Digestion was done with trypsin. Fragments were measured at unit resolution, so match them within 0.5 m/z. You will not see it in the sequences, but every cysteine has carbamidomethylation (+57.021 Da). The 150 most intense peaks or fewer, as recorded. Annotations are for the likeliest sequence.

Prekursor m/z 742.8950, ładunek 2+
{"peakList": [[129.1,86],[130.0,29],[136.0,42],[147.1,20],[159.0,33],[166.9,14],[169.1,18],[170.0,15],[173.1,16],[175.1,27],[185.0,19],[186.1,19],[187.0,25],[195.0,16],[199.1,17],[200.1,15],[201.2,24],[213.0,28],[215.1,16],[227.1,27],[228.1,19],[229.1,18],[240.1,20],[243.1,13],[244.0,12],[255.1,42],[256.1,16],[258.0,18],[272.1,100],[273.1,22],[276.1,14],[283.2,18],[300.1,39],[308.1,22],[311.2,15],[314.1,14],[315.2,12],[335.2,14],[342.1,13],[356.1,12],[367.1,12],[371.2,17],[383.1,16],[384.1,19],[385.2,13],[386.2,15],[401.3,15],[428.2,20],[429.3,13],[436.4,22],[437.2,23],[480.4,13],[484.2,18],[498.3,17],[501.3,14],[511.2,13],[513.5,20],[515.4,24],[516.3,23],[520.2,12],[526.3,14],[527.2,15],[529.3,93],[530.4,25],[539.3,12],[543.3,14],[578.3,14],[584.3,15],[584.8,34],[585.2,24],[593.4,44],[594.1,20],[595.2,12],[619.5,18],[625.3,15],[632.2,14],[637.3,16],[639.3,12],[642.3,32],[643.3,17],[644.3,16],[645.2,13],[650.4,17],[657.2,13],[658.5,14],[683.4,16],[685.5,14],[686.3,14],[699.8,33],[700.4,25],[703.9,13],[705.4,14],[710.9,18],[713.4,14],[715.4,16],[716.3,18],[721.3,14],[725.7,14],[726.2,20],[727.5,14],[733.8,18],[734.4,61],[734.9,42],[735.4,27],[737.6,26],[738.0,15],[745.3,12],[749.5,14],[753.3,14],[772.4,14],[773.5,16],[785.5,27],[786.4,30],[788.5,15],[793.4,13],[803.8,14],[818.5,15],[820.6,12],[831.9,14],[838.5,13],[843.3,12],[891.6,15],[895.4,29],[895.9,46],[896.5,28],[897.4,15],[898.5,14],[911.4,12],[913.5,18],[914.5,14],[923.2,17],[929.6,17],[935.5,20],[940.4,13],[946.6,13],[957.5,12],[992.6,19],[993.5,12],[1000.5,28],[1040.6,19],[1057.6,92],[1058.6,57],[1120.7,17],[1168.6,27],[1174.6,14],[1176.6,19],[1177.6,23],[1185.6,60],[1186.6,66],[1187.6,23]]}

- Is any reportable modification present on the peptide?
  Yes, the following: methylation on E7.

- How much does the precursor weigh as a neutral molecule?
  It is 1483.775 Da, since (m/z − 1.00728) × 2 gives that value.

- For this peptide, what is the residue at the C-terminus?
  Lysine, symbol K.

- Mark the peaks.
  147.1,y1
276.1,y2
529.3,y4
642.3,y5
785.5,y6
913.5,y7
1000.5,y8
1057.6,y9
1185.6,y10
593.4,y10 2+
300.1,b2
428.2,b3
700.4,b6
129.1,y1-H2O
272.1,a2
734.4,prec-H2O 2+
530.4,y4 M+1
643.3,y5 M+1
1058.6,y9 M+1

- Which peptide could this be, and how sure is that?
  WLQGSQE[Methyl]LPREK, 0.85

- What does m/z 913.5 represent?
  It is y7 at m/z 913.5: the last 7 residues (QELPREK), charge 1+.

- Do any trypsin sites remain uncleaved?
  Cleavage did not occur after R10; the total is 1.

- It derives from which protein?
  Immunoglobulin alpha-2 heavy chain (P0DOX2), residues 366 to 377; it is shared, with other genes numbering 2.